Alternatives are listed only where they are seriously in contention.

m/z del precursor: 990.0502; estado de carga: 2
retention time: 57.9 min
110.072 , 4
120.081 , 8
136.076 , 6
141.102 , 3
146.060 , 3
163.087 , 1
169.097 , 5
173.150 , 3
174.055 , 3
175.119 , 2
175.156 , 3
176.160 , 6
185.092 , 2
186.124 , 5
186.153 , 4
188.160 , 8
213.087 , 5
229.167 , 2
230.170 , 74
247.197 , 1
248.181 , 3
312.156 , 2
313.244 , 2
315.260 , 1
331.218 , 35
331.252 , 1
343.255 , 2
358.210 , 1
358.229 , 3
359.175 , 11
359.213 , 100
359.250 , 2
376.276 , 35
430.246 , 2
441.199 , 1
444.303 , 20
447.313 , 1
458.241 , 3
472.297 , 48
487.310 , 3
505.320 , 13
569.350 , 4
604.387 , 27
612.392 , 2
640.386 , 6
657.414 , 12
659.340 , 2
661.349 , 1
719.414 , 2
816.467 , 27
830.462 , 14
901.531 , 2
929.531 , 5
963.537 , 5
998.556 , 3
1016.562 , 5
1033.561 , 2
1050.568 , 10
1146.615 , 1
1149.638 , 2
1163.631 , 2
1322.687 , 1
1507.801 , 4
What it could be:
#1 (tmt)-ELPAW(kyn)VSFPDVEK(tmt) - 90%
PTMs: a TMT 6/10/11-plex tag on the N-terminus, oxidation to kynurenine on W5 and a TMT 6/10/11-plex tag on K13 | Calculated monoisotopic mass: 1978.0817 Da | Share of listed intensity explained: 83% | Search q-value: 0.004 | Residues the ladder does not order: none
Identified fragments: 120.081 immonium F, 141.102 internal-PA-CO, 169.097 internal-PA, 185.092 internal-PD-CO, 213.087 internal-PD, 230.170 cleaved tag, 312.156 internal-PDV, 331.218 a1, 359.213 b1, 359.250 y1-NH3, 376.276 y1, 441.199 internal-PDVE, 444.303 a2, 458.241 internal-PAW(kyn)V, 472.297 b2, 487.310 y2-H2O, 505.320 y2, 569.350 b3, 604.387 y3, 612.392 a4, 640.386 b4, 661.349 y9-H2O++, 719.414 y4, 816.467 y5, 830.462 b5, 901.531 a6, 929.531 b6, 963.537 y6, 998.556 b7-H2O, 1016.562 b7, 1050.568 y7, 1149.638 y8, 1163.631 b8, 1322.687 y9-NH3, 1507.801 y11

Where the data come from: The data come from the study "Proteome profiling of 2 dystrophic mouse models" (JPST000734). The sample is from Mus musculus. Sample details: strain: C57BL/6 background; material: tibialis anterior muscle; health: mixed: healthy and Duchenne muscular dystrophy models; time: 16 weeks of age; multiplexed genotypes: wild type, mdx, mdx52 (3 mice each); fraction: IEF fraction 26. Cleaved with trypsin. Instrument: Q Exactive; fragmentation: HCD.